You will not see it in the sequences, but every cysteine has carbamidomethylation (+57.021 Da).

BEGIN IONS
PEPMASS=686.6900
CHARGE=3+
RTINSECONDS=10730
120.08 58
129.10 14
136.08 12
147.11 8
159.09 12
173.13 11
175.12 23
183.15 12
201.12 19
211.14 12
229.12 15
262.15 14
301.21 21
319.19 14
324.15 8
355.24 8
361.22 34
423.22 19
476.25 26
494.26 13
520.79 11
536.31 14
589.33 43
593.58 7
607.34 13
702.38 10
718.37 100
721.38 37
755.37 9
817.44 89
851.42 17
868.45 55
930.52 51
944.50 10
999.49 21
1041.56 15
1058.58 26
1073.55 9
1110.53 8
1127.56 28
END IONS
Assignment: LPPEVANFMQLVELDVSR as its M+1 isotope, probability 90%
Mods: none
Share of listed intensity explained: 84%
From protein: Protein scribble homolog (SCRIB, Q14160)
Location: 74-91
Precursor neutral mass: 2057.048 Da (M+1 peak)
Residues the ladder does not order: L1-P2, P3-V5
Assigned peaks: y1 (175.12); y2 (262.15); y3 (361.22); y4 (476.25); y5 (589.33); y6 (718.37); y7 (817.44); y8 (930.52); y9 (1058.58); b2 (211.14); b5 (536.31); b6 (607.34); b7 (721.38); b8 (868.45); b9 (999.49); b10 (1127.56); y9-NH3 (1041.56); y9-H2O++ (520.79); b8-NH3 (851.42); b10-NH3 (1110.53); a2 (183.15); int. EV-CO (201.12); int. EV (229.12); int. PPE (324.15); int. PPEV (423.22); int. PPEVA (494.26); imm F (120.08)

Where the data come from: Sample origin: Homo sapiens. Conditions of this sample: run type: fraction series; strain: HEK293; material: cells; dose: 1 mg peptide; fraction: 01. Proteolytic enzyme: trypsin. Fragment ions were generated by HCD.